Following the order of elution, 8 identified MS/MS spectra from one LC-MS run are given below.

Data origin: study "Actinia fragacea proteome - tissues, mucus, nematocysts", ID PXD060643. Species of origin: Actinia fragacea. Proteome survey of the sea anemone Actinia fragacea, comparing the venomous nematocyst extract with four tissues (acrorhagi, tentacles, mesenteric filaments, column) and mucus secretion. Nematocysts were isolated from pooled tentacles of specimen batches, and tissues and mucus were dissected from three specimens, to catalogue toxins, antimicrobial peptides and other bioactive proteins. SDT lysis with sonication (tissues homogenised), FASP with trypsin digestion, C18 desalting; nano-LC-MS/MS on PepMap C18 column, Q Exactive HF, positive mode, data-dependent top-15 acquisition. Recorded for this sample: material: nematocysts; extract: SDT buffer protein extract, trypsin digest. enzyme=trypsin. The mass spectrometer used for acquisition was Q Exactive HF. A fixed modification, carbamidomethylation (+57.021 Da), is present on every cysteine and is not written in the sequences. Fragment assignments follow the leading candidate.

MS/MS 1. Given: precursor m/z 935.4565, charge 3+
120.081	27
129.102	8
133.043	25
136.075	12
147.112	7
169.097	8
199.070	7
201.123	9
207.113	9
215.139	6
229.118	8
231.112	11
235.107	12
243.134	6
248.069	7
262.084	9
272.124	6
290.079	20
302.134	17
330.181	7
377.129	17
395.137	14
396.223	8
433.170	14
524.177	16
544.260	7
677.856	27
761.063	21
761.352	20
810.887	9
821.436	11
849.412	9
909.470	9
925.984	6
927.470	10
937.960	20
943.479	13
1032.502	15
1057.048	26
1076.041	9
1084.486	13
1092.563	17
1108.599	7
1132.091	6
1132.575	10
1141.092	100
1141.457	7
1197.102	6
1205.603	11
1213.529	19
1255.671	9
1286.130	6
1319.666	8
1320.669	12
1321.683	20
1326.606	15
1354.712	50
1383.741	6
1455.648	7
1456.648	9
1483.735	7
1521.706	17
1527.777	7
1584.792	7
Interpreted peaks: 120.081 immonium F, 133.043 immonium C(cam), 169.097 internal PA, 201.123 internal SL, 207.113 a2, 215.139 internal LT, 229.118 y2-H2O, 235.107 b2, 248.069 internal SC, 262.084 internal CE-CO, 290.079 internal CE, 377.129 b3-H2O, 395.137 b3, 396.223 internal PAGGL, 524.177 b4, 677.856 y13++, 943.479 y18++, 1032.502 y10, 1057.048 y21++, 1092.563 y22++, 1132.091 y23-H2O++, 1132.575 y23-NH3++, 1141.092 y23++, 1197.102 y24-NH3++, 1205.603 y24++, 1354.712 y13, 1483.735 y14, 1584.792 y15
Best match: FSCEPAGGLTSLTEPPKGPGFGVRDDL
Confidence: high
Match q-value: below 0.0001 | Protein match: NADH dehydrogenase [ubiquinone] flavoprotein 2, mitochondrial-like (LOC116296620, A0A6P8HZ06)

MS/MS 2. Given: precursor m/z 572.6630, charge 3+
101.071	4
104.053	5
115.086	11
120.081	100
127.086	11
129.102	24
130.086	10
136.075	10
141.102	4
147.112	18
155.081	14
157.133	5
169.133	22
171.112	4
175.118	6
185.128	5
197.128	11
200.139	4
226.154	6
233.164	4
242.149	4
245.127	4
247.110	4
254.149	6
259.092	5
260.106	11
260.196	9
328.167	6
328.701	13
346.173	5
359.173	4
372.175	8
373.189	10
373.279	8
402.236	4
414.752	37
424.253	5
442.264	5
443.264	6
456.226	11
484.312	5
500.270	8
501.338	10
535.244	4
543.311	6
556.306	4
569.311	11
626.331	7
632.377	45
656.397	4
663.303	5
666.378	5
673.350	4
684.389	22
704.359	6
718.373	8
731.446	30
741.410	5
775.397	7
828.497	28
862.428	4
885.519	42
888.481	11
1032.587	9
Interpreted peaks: 101.071 immonium Q, 104.053 immonium M, 120.081 immonium F, 127.086 internal GP-CO, 129.102 y1-H2O, 130.086 y1-NH3, 147.112 y1, 155.081 internal GP, 157.133 a2, 169.133 internal PV-CO, 185.128 b2, 197.128 internal PV, 200.139 internal AK, 242.149 internal QI, 254.149 internal GPV, 259.092 internal EE, 260.106 internal MQ, 260.196 y2, 328.167 internal PVM, 359.173 internal VMQ, 372.175 internal EEI, 373.189 internal MQI, 373.279 y3, 414.752 y7++, 424.253 b4-H2O, 442.264 b4, 443.264 y8++, 456.226 internal PVMQ, 484.312 y4-NH3, 500.270 internal KEEI, 501.338 y4, 569.311 internal PVMQI, 632.377 y5, 656.397 a6, 666.378 b6-H2O, 684.389 b6, 731.446 y6, 828.497 y7, 885.519 y8, 888.481 b8, 1032.587 y9
Best match: IAKEEIFGPVMQILK
Confidence: very high
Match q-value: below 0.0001 | Protein match: Retinal dehydrogenase 1-like (LOC116289168, A0A6P8HH62)

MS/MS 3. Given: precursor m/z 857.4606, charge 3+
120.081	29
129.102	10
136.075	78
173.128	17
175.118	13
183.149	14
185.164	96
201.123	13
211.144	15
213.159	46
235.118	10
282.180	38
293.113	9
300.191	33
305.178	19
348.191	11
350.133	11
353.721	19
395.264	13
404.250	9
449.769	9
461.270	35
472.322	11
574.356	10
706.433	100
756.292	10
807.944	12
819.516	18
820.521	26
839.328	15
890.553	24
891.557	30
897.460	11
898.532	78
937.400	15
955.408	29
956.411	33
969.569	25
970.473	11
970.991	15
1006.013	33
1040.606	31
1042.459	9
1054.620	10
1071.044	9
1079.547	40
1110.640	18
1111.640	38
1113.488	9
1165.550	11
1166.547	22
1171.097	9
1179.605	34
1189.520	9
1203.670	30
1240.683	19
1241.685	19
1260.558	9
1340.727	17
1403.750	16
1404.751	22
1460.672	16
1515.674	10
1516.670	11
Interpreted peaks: 120.081 immonium F, 129.102 y1-H2O, 136.075 immonium Y, 173.128 internal SL-CO, 185.164 a2, 201.123 internal SL, 213.159 b2, 282.180 b3-H2O, 300.191 b3, 305.178 y3, 348.191 internal SLF, 395.264 b4-H2O, 404.250 y4, 449.769 y10++, 461.270 y5, 574.356 y6, 897.460 y18-NH3++, 898.532 y10, 969.569 y11, 1006.013 y20++, 1040.606 y12, 1079.547 y21++, 1171.097 y23-NH3++, 1179.605 y23++, 1203.670 y13, 1340.727 y14
Best match: IVSLFAEQNDLHYAAPGGLIGVGTK
Confidence: very high
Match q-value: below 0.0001 | Protein match: protein-synthesizing GTPase (LOC116289521, A0A6P8H7D9)

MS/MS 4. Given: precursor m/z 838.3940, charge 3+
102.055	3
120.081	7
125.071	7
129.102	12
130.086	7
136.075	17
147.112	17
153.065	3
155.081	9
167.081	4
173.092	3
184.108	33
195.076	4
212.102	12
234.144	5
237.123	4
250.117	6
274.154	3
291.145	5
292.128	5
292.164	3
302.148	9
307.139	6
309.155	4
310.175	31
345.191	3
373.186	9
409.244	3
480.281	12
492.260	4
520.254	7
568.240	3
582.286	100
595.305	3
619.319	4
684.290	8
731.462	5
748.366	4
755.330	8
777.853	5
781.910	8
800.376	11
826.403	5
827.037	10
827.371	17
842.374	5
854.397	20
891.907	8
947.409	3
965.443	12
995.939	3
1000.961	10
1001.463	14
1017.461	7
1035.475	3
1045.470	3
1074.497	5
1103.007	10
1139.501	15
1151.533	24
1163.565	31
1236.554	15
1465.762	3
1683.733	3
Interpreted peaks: 102.055 immonium E, 120.081 immonium F, 129.102 y1-H2O, 130.086 y1-NH3, 136.075 immonium Y, 147.112 y1, 155.081 internal PG, 184.108 a2, 195.076 b2-NH3, 212.102 b2, 291.145 b3-H2O, 292.128 b3-NH3, 292.164 y2-H2O, 302.148 internal PGF, 309.155 b3, 310.175 y2, 373.186 internal PGFA, 409.244 y3, 480.281 y4, 520.254 internal PGFAF, 582.286 y10++, 595.305 y5, 619.319 internal PGFAFV, 684.290 internal PRDAED, 777.853 y13++, 800.376 y21+++, 842.374 y14++, 891.907 y15++, 965.443 y16++, 1000.961 y17++, 1001.463 y17++ 13C, 1074.497 y18++, 1103.007 y19++, 1151.533 y20++, 1163.565 y10, 1683.733 y14
Best match: NPPGFAFVEFEDPRDAEDAVYK
Confidence: very high
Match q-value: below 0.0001 | Protein match: Serine/arginine-rich splicing factor 3-like isoform X1 (LOC116306683, A0A6P8IZI6)

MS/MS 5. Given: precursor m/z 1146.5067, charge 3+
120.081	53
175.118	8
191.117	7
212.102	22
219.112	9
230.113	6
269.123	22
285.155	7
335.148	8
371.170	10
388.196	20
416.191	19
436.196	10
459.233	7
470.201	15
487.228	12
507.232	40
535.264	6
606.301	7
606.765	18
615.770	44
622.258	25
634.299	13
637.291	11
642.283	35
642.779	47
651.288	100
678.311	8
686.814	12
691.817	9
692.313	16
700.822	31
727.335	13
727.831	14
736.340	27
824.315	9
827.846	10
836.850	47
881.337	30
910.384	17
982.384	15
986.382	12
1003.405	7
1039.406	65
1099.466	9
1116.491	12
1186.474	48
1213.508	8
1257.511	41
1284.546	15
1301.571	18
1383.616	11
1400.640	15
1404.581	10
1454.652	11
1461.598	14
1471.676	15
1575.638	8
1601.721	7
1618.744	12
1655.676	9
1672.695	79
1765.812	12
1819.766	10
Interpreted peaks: 120.081 immonium F, 175.118 y1, 191.117 internal AF-CO, 212.102 b2-H2O, 219.112 internal AF, 230.113 b2, 269.123 internal PNG, 285.155 internal NAV, 335.148 y2, 416.191 internal FPNG, 436.196 y3, 487.228 internal PNGFA, 507.232 y4, 606.765 b11-H2O++, 615.770 b11++, 622.258 y5, 634.299 internal PNGFAF, 642.283 b12-H2O++, 642.779 b12-NH3++, 651.288 b12++, 691.817 b13-H2O++, 692.313 b13-NH3++, 700.822 b13++, 727.335 b14-H2O++, 727.831 b14-NH3++, 736.340 b14++, 824.315 y7, 827.846 y16-H2O++, 836.850 y16++, 881.337 y8, 910.384 y17++, 982.384 y9, 986.382 b9-NH3, 1003.405 b9, 1039.406 y10, 1099.466 b10-NH3, 1116.491 b10, 1186.474 y11, 1213.508 b11-NH3, 1257.511 y12, 1284.546 b12-NH3, 1301.571 b12, 1400.640 b13, 1404.581 y13, 1454.652 b14-NH3, 1461.598 y14, 1471.676 b14, 1575.638 y15, 1601.721 b15-NH3, 1618.744 b15, 1655.676 y16-NH3, 1672.695 y16, 1765.812 b16, 1819.766 y17
Best match: QTFTGHESDINAVAFFPNGFAFGTGSDDATCR
Confidence: very high
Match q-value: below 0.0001 | Protein match: Guanine nucleotide-binding protein subunit beta-1 (LOC116297525, A0A6P8I946)

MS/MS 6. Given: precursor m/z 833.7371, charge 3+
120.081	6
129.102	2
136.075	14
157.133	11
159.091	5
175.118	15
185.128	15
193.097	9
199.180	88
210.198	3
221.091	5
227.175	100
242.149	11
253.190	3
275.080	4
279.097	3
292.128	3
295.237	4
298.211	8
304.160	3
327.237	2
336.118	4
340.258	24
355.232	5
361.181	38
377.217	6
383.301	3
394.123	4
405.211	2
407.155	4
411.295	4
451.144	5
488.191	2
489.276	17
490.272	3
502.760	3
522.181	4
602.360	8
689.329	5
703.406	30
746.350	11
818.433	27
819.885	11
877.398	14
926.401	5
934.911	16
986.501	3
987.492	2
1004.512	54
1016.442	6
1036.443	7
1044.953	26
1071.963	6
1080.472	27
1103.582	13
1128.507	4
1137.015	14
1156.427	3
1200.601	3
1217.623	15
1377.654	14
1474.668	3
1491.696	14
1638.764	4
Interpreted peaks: 120.081 immonium F, 136.075 immonium Y, 157.133 internal LA-CO, 159.091 immonium W, 175.118 y1, 185.128 internal LA, 193.097 internal GY-CO, 199.180 a2, 221.091 internal GY, 227.175 b2, 242.149 internal LAG, 275.080 internal NC, 279.097 internal YD, 292.128 internal AGY, 298.211 internal LLA, 304.160 y2, 336.118 internal GYD, 340.258 b3, 355.232 internal LLAG, 361.181 y3, 383.301 a4, 394.123 internal YDD, 405.211 internal LAGY, 407.155 internal AGYD, 411.295 b4, 451.144 internal GYDD, 488.191 internal NCNV, 489.276 y4, 502.760 y8++, 602.360 y5, 689.329 y11++, 703.406 y6, 746.350 y12++, 818.433 y7, 819.885 y13++, 877.398 y14++, 926.401 y15-NH3++, 934.911 y15++, 986.501 y8-H2O, 987.492 y8-NH3, 1004.512 y8, 1016.442 y16++, 1036.443 y17-NH3++, 1044.953 y17++, 1071.963 y18-NH3++, 1080.472 y18++, 1103.582 y9, 1128.507 y19-NH3++, 1137.015 y19++, 1200.601 y10-NH3, 1217.623 y10, 1377.654 y11, 1474.668 y12-NH3, 1491.696 y12, 1638.764 y13
Best match: LLLAGYDDFNCNVWDTLKGER
Confidence: very high
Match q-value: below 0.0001 | Protein match: Guanine nucleotide-binding protein subunit beta-1 (LOC116297525, A0A6P8I946)

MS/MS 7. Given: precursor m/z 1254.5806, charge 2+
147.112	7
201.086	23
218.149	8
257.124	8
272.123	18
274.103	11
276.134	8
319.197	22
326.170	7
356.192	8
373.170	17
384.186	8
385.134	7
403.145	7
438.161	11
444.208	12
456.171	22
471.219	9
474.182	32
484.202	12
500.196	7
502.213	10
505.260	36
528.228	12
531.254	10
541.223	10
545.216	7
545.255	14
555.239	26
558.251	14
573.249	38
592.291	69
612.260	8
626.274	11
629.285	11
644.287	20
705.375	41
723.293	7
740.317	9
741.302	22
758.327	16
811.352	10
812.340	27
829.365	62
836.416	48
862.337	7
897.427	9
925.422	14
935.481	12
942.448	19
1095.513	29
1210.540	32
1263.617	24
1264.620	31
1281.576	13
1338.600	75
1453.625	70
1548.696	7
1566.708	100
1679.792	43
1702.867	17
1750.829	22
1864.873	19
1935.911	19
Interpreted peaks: 147.112 y1, 201.086 b2, 218.149 y2, 257.124 internal ANA, 272.123 b3, 274.103 internal ASD, 319.197 y3, 356.192 internal VANA, 373.170 internal ASDV, 403.145 internal EASD, 456.171 b5-H2O, 474.182 b5, 505.260 y5, 545.255 a6, 555.239 b6-H2O, 573.249 b6, 592.291 y6, 626.274 b7-H2O, 644.287 b7, 705.375 y7, 740.317 b8-H2O, 741.302 b8-NH3, 758.327 b8, 811.352 b9-H2O, 812.340 b9-NH3, 829.365 b9, 836.416 y8, 925.422 b10-NH3, 935.481 y9, 942.448 b10, 1095.513 y10, 1210.540 y11, 1281.576 y12, 1338.600 y13, 1453.625 y14, 1548.696 y15-H2O, 1566.708 y15, 1679.792 y16, 1750.829 y17, 1864.873 y18, 1935.911 y19
Best match: AEASDVANAILDGADCVMLSGETAK
Confidence: very high
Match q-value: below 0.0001 | Protein match: Pyruvate kinase (LOC116300021, A0A6P8I9C5)

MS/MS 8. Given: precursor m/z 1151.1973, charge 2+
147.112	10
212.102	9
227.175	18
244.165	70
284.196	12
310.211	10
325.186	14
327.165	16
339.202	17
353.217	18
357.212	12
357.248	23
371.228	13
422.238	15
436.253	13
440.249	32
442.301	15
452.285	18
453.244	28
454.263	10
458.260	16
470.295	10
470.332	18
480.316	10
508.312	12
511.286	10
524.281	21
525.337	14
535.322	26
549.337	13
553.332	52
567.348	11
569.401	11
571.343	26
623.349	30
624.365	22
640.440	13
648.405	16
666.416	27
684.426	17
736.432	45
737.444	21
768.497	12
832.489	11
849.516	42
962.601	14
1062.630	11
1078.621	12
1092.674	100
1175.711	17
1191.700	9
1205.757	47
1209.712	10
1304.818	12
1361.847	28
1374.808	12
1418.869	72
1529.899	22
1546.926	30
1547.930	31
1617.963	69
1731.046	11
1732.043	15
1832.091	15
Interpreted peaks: 147.112 y1, 212.102 internal PN, 227.175 b2, 244.165 y2, 284.196 b3, 310.211 internal VLP, 325.186 internal LPN, 353.217 b4-H2O, 357.212 internal LGSV, 357.248 y3, 371.228 b4, 442.301 a5, 452.285 b5-H2O, 453.244 internal PNIQ, 470.295 b5, 470.332 y4, 524.281 internal PNIQA, 553.332 b6-H2O, 569.401 y5, 571.343 b6, 623.349 internal PNIQAV, 640.440 y6, 666.416 b7-H2O, 684.426 b7, 768.497 y7, 1078.621 b12-H2O, 1092.674 y10, 1191.700 b13-H2O, 1205.757 y11, 1209.712 b13, 1304.818 y12, 1361.847 y13, 1418.869 y14, 1529.899 y15-NH3, 1546.926 y15, 1547.930 y15 13C, 1617.963 y16, 1731.046 y17, 1732.043 y17 13C
Best match: LLGSVTIAQGGVLPNIQAVLLPK
Confidence: very high
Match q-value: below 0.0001 | Protein match: Histone H2A (LOC116308663, A0A6P8J5L9)